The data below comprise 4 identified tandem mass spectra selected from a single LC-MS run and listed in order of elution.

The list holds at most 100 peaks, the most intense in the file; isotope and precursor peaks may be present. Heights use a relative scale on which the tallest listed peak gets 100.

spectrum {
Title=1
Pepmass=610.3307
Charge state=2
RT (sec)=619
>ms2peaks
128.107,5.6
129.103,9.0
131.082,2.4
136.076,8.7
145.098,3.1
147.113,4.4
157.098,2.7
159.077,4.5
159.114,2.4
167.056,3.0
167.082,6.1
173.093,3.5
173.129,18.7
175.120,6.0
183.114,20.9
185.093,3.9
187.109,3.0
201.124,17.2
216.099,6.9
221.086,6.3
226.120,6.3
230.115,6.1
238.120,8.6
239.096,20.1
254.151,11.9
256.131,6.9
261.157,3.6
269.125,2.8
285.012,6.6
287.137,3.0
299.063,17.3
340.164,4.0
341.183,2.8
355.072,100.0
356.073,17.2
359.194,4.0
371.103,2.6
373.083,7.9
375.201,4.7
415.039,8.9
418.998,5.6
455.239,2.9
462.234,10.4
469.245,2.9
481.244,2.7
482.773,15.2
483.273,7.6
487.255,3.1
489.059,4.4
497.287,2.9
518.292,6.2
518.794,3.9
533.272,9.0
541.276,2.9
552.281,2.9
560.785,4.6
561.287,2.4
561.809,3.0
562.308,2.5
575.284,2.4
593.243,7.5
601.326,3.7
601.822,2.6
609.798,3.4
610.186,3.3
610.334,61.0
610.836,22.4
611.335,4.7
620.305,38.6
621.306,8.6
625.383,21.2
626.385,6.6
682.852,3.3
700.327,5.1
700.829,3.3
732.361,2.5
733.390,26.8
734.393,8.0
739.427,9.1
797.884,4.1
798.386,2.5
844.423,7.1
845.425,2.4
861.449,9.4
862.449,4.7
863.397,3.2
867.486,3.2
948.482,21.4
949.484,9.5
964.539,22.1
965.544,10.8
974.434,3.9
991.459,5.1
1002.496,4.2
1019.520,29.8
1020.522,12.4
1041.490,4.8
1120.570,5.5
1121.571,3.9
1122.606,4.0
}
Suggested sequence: PSAPQNPPQRK
Certainty: 99%
Protein's organism: Homo sapiens
Assignments: [(129.10, "y1-H2O"), (147.11, "y1"), (157.10, "a2"), (167.08, "b2-H2O"), (185.09, "b2"), (238.12, "b3-H2O"), (256.13, "b3"), (481.24, "b5"), (482.77, "y8++"), (483.27, "y8++ 13C"), (518.29, "y9++"), (518.79, "y9++ 13C"), (561.81, "y10++"), (562.31, "y10++ 13C"), (601.33, "parent-H2O++"), (601.82, "parent-H2O++ 13C"), (610.33, "parent++"), (610.84, "parent++ 13C"), (611.34, "parent++ 13C2"), (625.38, "y5"), (626.39, "y5 13C"), (739.43, "y6"), (867.49, "y7"), (964.54, "y8"), (965.54, "y8 13C"), (1122.61, "y10")]

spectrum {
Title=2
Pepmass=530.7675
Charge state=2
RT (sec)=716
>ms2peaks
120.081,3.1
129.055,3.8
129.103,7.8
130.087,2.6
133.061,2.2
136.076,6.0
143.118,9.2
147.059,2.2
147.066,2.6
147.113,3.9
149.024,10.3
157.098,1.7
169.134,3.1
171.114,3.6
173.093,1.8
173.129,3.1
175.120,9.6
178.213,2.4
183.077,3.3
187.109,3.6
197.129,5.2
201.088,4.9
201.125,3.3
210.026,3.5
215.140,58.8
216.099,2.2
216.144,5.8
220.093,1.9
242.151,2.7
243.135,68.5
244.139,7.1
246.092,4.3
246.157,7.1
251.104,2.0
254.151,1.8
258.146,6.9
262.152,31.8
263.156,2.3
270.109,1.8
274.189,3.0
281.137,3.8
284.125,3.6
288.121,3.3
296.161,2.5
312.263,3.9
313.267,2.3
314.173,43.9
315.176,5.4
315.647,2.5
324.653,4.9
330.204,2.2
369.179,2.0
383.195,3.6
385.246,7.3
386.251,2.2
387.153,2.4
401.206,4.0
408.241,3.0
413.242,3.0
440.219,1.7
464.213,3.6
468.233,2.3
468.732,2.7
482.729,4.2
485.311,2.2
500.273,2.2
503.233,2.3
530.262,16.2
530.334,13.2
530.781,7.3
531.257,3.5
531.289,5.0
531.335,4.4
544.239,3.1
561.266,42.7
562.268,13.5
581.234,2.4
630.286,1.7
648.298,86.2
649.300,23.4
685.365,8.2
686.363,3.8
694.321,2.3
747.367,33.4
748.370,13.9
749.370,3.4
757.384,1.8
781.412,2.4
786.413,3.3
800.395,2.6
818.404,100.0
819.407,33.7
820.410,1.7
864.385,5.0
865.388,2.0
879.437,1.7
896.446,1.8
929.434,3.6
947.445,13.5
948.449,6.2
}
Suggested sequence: LEAVSPSDSR
Certainty: 99%
Protein's organism: Homo sapiens
Assignments: [(143.12, "internal AV-CO"), (171.11, "internal AV"), (173.09, "internal EA-CO"), (175.12, "y1"), (183.08, "internal EA-H2O"), (187.11, "internal VS"), (201.09, "internal EA"), (215.14, "a2"), (216.14, "a2 13C"), (243.14, "b2"), (244.14, "b2 13C"), (258.15, "internal AVS"), (262.15, "y2"), (263.16, "y2 13C"), (281.14, "y5++"), (296.16, "b3-H2O"), (314.17, "b3"), (315.18, "b3 13C"), (315.65, "y6-H2O++"), (324.65, "y6++"), (385.25, "a4"), (386.25, "a4 13C"), (387.15, "internal SPSD"), (413.24, "b4"), (464.21, "y4"), (500.27, "b5"), (544.24, "y5-NH3"), (561.27, "y5"), (562.27, "y5 13C"), (630.29, "y6-H2O"), (648.30, "y6"), (649.30, "y6 13C"), (747.37, "y7"), (748.37, "y7 13C"), (749.37, "y7 13C2"), (800.40, "y8-H2O"), (818.40, "y8"), (819.41, "y8 13C"), (820.41, "y8 13C2"), (929.43, "y9-H2O"), (947.45, "y9"), (948.45, "y9 13C")]

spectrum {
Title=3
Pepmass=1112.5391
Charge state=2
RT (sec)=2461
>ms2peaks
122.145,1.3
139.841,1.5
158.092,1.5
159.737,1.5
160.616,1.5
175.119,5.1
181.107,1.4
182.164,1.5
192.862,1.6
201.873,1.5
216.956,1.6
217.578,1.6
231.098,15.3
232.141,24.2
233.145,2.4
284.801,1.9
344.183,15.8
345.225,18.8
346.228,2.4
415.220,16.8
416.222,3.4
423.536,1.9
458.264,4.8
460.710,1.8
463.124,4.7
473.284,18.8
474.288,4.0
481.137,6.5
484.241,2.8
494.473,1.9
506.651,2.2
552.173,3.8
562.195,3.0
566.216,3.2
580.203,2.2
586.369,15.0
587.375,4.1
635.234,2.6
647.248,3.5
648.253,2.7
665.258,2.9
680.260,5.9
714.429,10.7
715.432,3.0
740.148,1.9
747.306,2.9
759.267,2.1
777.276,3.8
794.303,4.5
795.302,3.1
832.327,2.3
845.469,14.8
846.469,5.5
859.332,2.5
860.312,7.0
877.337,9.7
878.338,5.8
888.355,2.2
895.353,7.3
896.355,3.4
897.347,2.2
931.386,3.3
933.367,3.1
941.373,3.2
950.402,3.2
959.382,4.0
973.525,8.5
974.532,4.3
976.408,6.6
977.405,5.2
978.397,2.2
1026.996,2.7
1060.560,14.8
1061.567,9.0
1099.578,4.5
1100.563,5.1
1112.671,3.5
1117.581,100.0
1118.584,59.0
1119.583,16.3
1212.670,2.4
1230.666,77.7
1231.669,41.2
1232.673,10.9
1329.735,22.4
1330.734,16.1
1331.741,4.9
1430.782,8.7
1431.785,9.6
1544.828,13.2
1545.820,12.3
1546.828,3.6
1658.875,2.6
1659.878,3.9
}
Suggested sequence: TELAC[+47.9847]NNTVIGSQMQLQLGR
Certainty: 90%
Protein's organism: Homo sapiens
Assignments: [(158.09, "y1-NH3"), (175.12, "y1"), (231.10, "b2"), (232.14, "y2"), (233.15, "y2 13C"), (344.18, "b3"), (345.23, "y3"), (346.23, "y3 13C"), (415.22, "b4"), (416.22, "b4 13C"), (473.28, "y4"), (474.29, "y4 13C"), (481.14, "internal C[+47.9847]NNT"), (566.22, "b5"), (586.37, "y5"), (587.38, "y5 13C"), (680.26, "b6"), (714.43, "y6"), (715.43, "y6 13C"), (777.28, "b7-NH3"), (794.30, "b7"), (795.30, "b7 13C"), (845.47, "y7"), (846.47, "y7 13C"), (877.34, "b8-H2O"), (878.34, "b8-H2O 13C"), (895.35, "b8"), (896.36, "b8 13C"), (973.53, "y8"), (974.53, "y8 13C"), (976.41, "b9-H2O"), (977.41, "b9-H2O 13C"), (1060.56, "y9"), (1061.57, "y9 13C"), (1099.58, "y10-H2O"), (1100.56, "y10-NH3"), (1117.58, "y10"), (1118.58, "y10 13C"), (1119.58, "y10 13C2"), (1230.67, "y11"), (1231.67, "y11 13C"), (1232.67, "y11 13C2"), (1329.74, "y12"), (1330.73, "y12 13C"), (1331.74, "y12 13C2"), (1430.78, "y13"), (1431.79, "y13 13C"), (1544.83, "y14"), (1545.82, "y14 13C"), (1546.83, "y14 13C2"), (1658.88, "y15"), (1659.88, "y15 13C")]

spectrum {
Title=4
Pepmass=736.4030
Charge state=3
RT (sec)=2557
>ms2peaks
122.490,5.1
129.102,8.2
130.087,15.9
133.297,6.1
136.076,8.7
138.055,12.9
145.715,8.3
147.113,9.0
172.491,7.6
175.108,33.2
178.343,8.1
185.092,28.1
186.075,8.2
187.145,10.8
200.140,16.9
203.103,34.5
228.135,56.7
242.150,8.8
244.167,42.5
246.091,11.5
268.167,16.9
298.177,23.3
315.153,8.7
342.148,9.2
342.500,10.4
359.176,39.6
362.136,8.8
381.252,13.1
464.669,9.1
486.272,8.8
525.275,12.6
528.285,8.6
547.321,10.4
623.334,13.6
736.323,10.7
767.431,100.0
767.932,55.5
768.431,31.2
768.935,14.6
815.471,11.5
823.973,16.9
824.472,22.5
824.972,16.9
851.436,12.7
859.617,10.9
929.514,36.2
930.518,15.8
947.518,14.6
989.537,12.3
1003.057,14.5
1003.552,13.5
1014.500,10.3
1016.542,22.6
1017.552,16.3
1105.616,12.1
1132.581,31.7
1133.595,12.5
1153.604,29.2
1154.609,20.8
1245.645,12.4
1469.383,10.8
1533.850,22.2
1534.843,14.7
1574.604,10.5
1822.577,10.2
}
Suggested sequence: TTLNMLPGLIHSPLIC[+57.0215]TTPK
Certainty: 90%
Protein's organism: Homo sapiens
Assignments: [(129.10, "y1-H2O"), (130.09, "y1-NH3"), (147.11, "y1"), (175.11, "a2"), (185.09, "b2-H2O"), (200.14, "internal LN-CO"), (203.10, "b2"), (228.14, "internal LN"), (244.17, "y2"), (246.09, "internal NM"), (268.17, "internal LPG"), (298.18, "b3-H2O"), (359.18, "internal LNM"), (381.25, "internal LPGL"), (767.43, "y14++"), (767.93, "y14++ 13C"), (768.43, "y14++ 13C2"), (768.94, "y14++ 13C3"), (823.97, "y15++"), (824.47, "y15++ 13C"), (824.97, "y15++ 13C2"), (929.51, "y8"), (930.52, "y8 13C"), (1003.06, "y18++"), (1003.55, "y18++ 13C"), (1016.54, "y9"), (1017.55, "y9 13C"), (1153.60, "y10"), (1154.61, "y10 13C"), (1533.85, "y14"), (1534.84, "y14 13C")]

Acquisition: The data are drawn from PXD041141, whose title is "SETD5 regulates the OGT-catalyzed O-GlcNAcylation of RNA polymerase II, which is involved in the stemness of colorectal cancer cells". Sample: Homo sapiens. Conditions of this sample: strain: HEK293T; material: cells, anti-FLAG immunoprecipitate (SETD5 gel band); genotype: Flag-SETD5 and OGT overexpression; treatment: Thiamet-G (OGA inhibitor); extract: anti-FLAG immunoprecipitation, in-gel tryptic digest. Protein cleavage by trypsin. Precursors were fragmented using HCD; instrument: Orbitrap Fusion Lumos.